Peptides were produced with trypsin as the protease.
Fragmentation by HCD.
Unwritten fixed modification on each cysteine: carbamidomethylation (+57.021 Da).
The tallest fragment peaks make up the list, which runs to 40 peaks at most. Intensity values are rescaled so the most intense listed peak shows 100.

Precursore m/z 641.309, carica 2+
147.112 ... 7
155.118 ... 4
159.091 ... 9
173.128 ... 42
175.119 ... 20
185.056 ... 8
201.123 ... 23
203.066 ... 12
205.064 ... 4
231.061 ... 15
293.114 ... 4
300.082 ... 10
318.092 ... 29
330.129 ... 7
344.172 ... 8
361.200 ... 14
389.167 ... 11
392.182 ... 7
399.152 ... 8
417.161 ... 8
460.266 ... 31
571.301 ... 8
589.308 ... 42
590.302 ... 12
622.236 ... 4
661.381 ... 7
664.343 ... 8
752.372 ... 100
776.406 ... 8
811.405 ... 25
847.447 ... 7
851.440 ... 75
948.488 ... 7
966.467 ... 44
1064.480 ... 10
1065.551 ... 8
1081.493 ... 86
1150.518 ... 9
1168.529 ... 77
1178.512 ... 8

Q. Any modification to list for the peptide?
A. Yes, the following: deamidation on N3.

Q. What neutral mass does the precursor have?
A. 1280.603 Da, from (m/z − 1.00728) × 2.

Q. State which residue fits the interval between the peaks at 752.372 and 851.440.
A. Observed 99.068, residue mass 99.068, matched to valine (V).

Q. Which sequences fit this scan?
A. LSN[Deamidated]DVYEVWR
Estimated confidence: firm

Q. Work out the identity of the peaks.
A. 752.372 y5, 1081.493 y8, 1168.529 y9, 851.440 y6, 966.467 y7, 173.128 a2, 589.308 y4, 460.266 y3, 318.092 SN[Deamidated]D internal, 201.123 b2, 175.119 y1, 231.061 N[Deamidated]D internal, 361.200 y2, 203.066 SN[Deamidated] internal, 300.082 SN[Deamidated]D-H2O internal, 1150.518 y9-H2O, 159.091 imm. W, 344.172 y2-NH3, 185.056 SN[Deamidated]-H2O internal, 571.301 y4-H2O, 417.161 SN[Deamidated]DV internal, 392.182 VYE internal, 330.129 N[Deamidated]DV internal, 293.114 YE internal

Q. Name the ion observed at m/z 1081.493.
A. It is y8 at m/z 1081.493: the last 8 residues (NDVYEVWR), charge 1+.

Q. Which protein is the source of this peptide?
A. N-acetyltransferase domain-containing protein (Bd2465, Q6MKD4, Bdellovibrio bacteriovorus), residues 21 to 30.

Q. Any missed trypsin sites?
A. Missed cleavages: none.

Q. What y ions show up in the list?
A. y1, y2, y3, y4, y5, y6, y7, y8 and y9.